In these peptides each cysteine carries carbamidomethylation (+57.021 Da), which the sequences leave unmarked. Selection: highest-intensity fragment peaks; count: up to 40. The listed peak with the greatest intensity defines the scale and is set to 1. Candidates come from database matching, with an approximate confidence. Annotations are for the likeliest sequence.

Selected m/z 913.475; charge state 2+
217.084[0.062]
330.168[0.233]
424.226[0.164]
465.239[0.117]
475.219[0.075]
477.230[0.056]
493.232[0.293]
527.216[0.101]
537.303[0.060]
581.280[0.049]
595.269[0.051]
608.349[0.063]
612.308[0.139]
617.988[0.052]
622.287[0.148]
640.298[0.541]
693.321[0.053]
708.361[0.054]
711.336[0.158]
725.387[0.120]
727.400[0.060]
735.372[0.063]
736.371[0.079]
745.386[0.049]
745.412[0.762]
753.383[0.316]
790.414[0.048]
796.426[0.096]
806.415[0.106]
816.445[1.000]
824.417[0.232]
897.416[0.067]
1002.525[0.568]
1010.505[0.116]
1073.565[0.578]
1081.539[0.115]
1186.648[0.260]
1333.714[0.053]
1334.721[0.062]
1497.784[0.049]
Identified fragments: y7+ 745.412, y8+ +A 816.445, y9+ +W 1002.525, y10+ +A 1073.565, y11+ +I 1186.648, y12+ +F 1333.714, b2+ +SE 217.084, b3+ +I 330.168, b4+ +Y 493.232, b5+ +F 640.298, b6+ +I 753.383, b7+ +A 824.417, b8+ +W 1010.505, b9+ +A 1081.539, y7-H2O+ 727.400, y14-H2O++ 796.426, b4-H2O+ 475.219, b5-H2O+ 622.287, b6-H2O+ 735.372, b7-H2O+ 806.415, a4+ 465.239, a5+ 612.308, a6+ 725.387, int IYF 424.226, y12+ isotope 1334.721
Peptide matches: {"SEIYFIAWAPDTATIK": "99%"}
Modifications: none; Monoisotopic mass: 1824.9298 Da; Bond coverage: 8 of 15; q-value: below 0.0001; From protein: ADF-H domain-containing protein (EDS130_LOCUS6350, A0A813UL62); Location: 93-108; Measured neutral mass: 1824.935 Da; Residues whose order the peaks leave open: S1-E2, P10-K16

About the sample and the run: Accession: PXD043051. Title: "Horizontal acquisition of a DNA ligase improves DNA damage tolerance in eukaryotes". Origin (species): Adineta vaga. Soluble protein extraction by Dounce lysis, dialysis, FASP tryptic digestion, nanoUHPLC (C18 25 cm) on timsTOF Pro (Bruker) nanoLC-MS/MS. The enzyme used for digestion was trypsin. Analysis was carried out on timsTOF Pro.